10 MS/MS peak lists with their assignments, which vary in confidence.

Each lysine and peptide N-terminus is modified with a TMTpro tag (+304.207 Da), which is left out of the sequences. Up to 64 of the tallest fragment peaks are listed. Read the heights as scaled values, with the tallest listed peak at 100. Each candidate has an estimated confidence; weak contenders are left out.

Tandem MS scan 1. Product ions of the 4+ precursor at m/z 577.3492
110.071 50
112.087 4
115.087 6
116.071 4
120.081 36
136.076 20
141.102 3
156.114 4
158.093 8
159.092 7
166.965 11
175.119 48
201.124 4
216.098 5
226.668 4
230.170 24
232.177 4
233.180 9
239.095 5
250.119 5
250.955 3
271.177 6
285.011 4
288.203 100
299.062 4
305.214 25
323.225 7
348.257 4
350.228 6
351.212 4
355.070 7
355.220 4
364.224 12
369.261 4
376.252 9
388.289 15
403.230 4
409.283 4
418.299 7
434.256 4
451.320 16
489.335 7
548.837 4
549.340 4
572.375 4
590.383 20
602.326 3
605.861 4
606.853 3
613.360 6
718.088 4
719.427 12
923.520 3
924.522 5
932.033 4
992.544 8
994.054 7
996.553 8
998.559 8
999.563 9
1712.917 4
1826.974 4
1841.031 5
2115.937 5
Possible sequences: {"KIMDEFKVDIR": "99%"}
Matched intensity: 39%
Bonds covered: 6 of 10
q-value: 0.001
Taxon: Homo sapiens
Marked peaks: y1 175.12, y2 288.20, y3 403.23, y7(2+) 605.86, b1(2+) 369.26, b4(2+) 548.84, b5(2+) 613.36, y1-NH3 158.09, y2-NH3 271.18, immonium R-NH3 112.09, immonium F 120.08, cleaved tag 305.21, b4(2+) M+1 549.34

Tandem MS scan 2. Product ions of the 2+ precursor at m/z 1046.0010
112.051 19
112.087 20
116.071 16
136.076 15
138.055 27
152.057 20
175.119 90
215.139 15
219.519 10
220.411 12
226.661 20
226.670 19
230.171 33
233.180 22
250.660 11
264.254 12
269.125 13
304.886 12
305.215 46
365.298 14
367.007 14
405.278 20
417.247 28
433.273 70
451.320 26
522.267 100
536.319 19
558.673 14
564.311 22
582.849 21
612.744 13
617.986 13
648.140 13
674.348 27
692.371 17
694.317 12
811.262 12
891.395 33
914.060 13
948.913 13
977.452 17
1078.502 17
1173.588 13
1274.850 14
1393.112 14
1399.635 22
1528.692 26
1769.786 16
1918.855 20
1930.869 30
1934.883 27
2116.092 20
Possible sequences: {"QMQSSFTSSEQELER": "99%"}
Matched intensity: 37%
Bonds covered: 8 of 14
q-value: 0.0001
Taxon: Homo sapiens
Marked peaks: y1 175.12, y3 417.25, y5 674.35, y8 977.45, y9 1078.50, y12 1399.64, b1 433.27, b2 564.31, b3 692.37, b11-NH3 1528.69, a1 405.28, a2 536.32, immonium R-NH3 112.09, cleaved tag 305.22

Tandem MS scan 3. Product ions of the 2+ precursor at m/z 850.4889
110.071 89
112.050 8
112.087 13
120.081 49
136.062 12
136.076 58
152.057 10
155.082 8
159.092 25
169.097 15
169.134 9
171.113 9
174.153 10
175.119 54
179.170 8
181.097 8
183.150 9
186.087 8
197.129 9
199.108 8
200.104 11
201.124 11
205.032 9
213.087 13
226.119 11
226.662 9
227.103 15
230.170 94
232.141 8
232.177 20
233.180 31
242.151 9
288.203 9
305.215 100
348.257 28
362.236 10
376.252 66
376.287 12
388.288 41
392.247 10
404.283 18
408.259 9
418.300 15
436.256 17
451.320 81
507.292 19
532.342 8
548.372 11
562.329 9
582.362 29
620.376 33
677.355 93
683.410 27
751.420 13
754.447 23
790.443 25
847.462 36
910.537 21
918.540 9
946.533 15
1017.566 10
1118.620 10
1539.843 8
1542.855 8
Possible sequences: {"AWDIGVATMK": "99%"}
Matched intensity: 41%
Bonds covered: 9 of 9
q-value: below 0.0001
Taxon: Homo sapiens
Marked peaks: y1 451.32, y2 582.36, y3 683.41, y4 754.45, y6 910.54, b1 376.25, b2 562.33, b3 677.36, b4 790.44, b5 847.46, b6 946.53, b7 1017.57, b8 1118.62, a1 348.26, a6 918.54, immonium W 159.09, cleaved tag 305.22

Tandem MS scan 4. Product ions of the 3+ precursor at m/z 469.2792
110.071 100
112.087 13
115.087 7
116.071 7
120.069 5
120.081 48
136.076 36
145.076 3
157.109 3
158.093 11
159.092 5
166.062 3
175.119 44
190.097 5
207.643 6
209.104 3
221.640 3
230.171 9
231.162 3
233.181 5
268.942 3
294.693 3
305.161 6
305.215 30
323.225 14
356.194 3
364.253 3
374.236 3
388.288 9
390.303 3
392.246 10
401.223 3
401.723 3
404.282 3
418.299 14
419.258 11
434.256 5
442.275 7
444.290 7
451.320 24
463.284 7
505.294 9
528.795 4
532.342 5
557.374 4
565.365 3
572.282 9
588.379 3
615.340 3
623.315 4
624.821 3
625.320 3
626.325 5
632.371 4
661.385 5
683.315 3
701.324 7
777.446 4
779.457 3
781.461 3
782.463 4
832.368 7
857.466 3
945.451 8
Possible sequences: {"NIELAVMRR": "98%"}
Matched intensity: 22%
Bonds covered: 5 of 8
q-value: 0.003
Taxon: Homo sapiens
Marked peaks: y1 175.12, y5 632.37, b1 419.26, b2 532.34, b3 661.39, y1-H2O 157.11, y1-NH3 158.09, y5-NH3 615.34, y7-NH3 857.47, immonium R-NH3 112.09, cleaved tag 305.22

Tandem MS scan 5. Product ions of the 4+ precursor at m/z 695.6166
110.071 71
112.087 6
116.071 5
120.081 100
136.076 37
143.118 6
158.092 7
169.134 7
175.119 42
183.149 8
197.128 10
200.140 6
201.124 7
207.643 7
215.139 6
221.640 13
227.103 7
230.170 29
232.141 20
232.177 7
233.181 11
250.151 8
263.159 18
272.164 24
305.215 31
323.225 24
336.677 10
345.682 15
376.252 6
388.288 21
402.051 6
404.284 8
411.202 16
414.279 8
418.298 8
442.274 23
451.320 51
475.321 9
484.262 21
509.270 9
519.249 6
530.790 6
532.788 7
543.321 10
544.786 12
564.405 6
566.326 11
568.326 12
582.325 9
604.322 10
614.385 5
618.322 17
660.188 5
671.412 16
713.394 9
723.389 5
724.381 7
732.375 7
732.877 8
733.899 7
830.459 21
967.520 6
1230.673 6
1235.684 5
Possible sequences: {"HTM[Oxidation]MFSATFPKEIQM[Oxidation]LAR": "80%", "HTMM[Oxidation]FSATFPKEIQM[Oxidation]LAR": "5%"}
The site of the modification is ambiguous.
Marked peaks, taking the likeliest candidate: y1 175.12, b1 442.27, b1(2+) 221.64, b2 543.32, b2(2+) 272.16, b3(2+) 345.68, b4(2+) 411.20, y1-NH3 158.09, b2-H2O(2+) 263.16, b3-H2O(2+) 336.68, b6-H2O(2+) 519.25, a1 414.28, immonium H 110.07, immonium R-NH3 112.09, immonium F 120.08, cleaved tag 305.22

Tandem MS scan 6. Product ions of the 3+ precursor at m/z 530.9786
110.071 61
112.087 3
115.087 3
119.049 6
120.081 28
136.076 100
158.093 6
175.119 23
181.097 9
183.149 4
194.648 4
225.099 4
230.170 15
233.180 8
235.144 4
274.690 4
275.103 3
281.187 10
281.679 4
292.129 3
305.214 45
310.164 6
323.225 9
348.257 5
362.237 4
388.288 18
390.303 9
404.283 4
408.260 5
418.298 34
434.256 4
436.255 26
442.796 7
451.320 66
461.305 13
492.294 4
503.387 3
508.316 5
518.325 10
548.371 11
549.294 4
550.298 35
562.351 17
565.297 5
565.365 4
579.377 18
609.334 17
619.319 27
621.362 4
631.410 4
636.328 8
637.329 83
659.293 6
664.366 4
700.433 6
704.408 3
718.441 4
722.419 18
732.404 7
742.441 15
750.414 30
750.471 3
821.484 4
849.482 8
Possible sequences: {"MNSIVYQK": "99%"}
Matched intensity: 57%
Bonds covered: 7 of 7
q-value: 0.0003
Taxon: Homo sapiens
Marked peaks: y1 451.32, y2 579.38, y3 742.44, b1 436.26, b2 550.30, b3 637.33, b4 750.41, b5 849.48, y2-NH3 562.35, y2-NH3(2+) 281.68, b3-H2O 619.32, b4-H2O 732.40, a1 408.26, a3 609.33, a4 722.42, a5 821.48, int. YQ 292.13, immonium Y 136.08, cleaved tag 305.21

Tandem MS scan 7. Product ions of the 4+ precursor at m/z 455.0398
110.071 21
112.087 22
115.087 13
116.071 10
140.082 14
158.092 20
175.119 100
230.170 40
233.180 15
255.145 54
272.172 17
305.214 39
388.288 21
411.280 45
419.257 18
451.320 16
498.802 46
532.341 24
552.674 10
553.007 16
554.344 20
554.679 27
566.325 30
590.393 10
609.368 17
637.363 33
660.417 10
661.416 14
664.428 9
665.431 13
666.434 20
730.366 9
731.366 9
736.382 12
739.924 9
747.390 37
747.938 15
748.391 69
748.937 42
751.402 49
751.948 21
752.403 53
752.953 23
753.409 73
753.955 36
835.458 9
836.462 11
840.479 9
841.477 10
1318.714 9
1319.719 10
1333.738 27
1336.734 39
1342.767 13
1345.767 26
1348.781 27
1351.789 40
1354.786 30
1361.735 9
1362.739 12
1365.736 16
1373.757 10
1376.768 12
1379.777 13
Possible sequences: {"SGKDLTKR": "85%"}
Matched intensity: 18%
Bonds covered: 2 of 7
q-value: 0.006
Taxon: Homo sapiens
Marked peaks: y1 175.12, y4(2+) 411.28, b4(2+) 498.80, y1-NH3 158.09, y2-NH3 590.39, immonium R-NH3 112.09, cleaved tag 305.21

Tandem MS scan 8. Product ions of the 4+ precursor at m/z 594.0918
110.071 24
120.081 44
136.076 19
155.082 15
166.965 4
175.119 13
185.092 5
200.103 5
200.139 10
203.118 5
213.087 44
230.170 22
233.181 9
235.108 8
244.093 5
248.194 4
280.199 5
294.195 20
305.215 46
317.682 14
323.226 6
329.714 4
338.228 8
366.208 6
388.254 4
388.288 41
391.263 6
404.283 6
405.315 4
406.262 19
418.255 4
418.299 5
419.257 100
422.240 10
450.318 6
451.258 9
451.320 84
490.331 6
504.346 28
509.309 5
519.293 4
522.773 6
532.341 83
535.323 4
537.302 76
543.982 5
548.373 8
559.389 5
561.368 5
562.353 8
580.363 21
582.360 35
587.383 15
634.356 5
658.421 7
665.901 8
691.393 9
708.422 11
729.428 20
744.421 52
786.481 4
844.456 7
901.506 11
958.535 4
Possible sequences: {"NLPDPGKAQDFMK": "99%"}
Matched intensity: 59%
Bonds covered: 8 of 12
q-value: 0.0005
Taxon: Homo sapiens
Marked peaks: y1 451.32, y2 582.36, y3 729.43, y4 844.46, y9(3+) 543.98, b1 419.26, b2 532.34, b4 744.42, b7(2+) 665.90, a1 391.26, a2 504.35, int. PG 155.08, int. PD-CO 185.09, int. AQ 200.10, int. PD 213.09, int. QD 244.09, int. GK 490.33, int. GKA 561.37, int. PGK 587.38, int. PGKA 658.42, int. PGKAQ 786.48, int. PGKAQD 901.51, immonium F 120.08, cleaved tag 305.22

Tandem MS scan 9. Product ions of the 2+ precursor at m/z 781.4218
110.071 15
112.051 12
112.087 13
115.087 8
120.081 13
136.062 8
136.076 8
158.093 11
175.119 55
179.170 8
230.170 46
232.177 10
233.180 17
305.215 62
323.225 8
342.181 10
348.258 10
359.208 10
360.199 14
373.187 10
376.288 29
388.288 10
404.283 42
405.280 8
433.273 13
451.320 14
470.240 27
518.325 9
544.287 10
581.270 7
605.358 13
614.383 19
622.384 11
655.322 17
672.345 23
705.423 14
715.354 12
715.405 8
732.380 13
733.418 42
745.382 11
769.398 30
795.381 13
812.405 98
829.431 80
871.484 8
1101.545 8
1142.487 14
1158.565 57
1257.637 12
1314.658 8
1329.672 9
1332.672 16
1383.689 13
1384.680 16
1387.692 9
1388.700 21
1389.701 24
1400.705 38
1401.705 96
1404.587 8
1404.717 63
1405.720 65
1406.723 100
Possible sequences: {"VGGSQPPFQGQR": "99%"}
Matched intensity: 43%
Bonds covered: 8 of 11
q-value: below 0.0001
Taxon: Homo sapiens
Marked peaks: y1 175.12, y3 360.20, y6 732.38, y7 829.43, y10 1101.55, y11 1158.57, b1 404.28, b3 518.33, b4 605.36, b5 733.42, y1-NH3 158.09, y6-NH3 715.35, y7-NH3 812.41, b5-H2O 715.41, a1 376.29, a5 705.42, int. PPF 342.18, int. PFQ 373.19, int. QPPF 470.24, int. PPFQGQ 655.32, immonium R-NH3 112.09, immonium F 120.08, cleaved tag 305.22

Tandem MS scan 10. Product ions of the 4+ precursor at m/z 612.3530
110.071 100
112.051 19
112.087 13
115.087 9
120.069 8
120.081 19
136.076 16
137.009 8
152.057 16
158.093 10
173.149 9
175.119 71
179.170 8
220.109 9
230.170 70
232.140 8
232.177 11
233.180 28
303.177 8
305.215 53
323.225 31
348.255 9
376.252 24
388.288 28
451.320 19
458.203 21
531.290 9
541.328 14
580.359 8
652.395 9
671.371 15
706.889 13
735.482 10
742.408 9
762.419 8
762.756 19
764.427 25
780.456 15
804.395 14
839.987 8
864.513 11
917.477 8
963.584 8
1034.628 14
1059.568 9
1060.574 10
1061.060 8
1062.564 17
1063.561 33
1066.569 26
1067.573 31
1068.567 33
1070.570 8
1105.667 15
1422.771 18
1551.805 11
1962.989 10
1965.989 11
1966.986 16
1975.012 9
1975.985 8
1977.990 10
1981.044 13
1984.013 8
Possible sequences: {"ASKEGMEAAVEKQR": "99%"}
Matched intensity: 28%
Bonds covered: 10 of 13
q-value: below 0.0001
Taxon: Homo sapiens
Marked peaks: y1 175.12, y2 303.18, y3 735.48, y5 963.58, y6 1034.63, y7 1105.67, y10 1422.77, y11 1551.81, b1 376.25, b5(2+) 541.33, b7(2+) 671.37, b8(2+) 706.89, b9(2+) 742.41, y1-NH3 158.09, a1 348.26, immonium R-NH3 112.09, cleaved tag 305.22

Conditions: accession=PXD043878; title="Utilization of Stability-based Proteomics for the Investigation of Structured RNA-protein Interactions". Origin (species): Homo sapiens. Experimental condition: strain: LNCaP; material: nuclear lysate. Protease for the digest: trypsin. Mass spectrometer Orbitrap Exploris 480, fragmentation HCD.